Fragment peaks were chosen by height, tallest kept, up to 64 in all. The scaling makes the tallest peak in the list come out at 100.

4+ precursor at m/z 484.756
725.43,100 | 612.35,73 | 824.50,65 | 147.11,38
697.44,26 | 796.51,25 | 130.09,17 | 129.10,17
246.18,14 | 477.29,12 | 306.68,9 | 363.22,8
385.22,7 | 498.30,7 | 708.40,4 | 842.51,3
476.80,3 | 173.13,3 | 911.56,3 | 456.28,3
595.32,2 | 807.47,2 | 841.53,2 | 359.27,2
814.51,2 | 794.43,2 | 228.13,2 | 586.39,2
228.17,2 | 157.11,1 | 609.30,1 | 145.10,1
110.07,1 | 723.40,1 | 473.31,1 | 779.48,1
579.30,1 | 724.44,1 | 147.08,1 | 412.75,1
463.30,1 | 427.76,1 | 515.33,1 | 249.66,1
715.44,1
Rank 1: SIHSEHILGKNMAEELK [60%]
Marked peaks:
110.07: H immonium
129.10: y1-18
130.09: y1-17
147.11: y1
173.13: a2
579.30: y15^3+

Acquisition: The study covers Cellulophaga lytica and Pseudosulfitobacter pseudonitzschiae. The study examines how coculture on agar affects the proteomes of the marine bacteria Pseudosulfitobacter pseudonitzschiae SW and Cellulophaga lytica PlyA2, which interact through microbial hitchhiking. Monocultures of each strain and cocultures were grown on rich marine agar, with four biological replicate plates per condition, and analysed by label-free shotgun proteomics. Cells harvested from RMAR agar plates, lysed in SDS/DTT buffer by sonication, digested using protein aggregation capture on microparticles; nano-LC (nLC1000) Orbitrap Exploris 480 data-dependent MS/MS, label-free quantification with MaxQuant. Recorded for this sample: material: cells from agar colonies; medium: RMAR agar (1.2% agar). Digestion protease: trypsin. Fragmentation was carried out by HCD, with Orbitrap Exploris 480 as the instrument.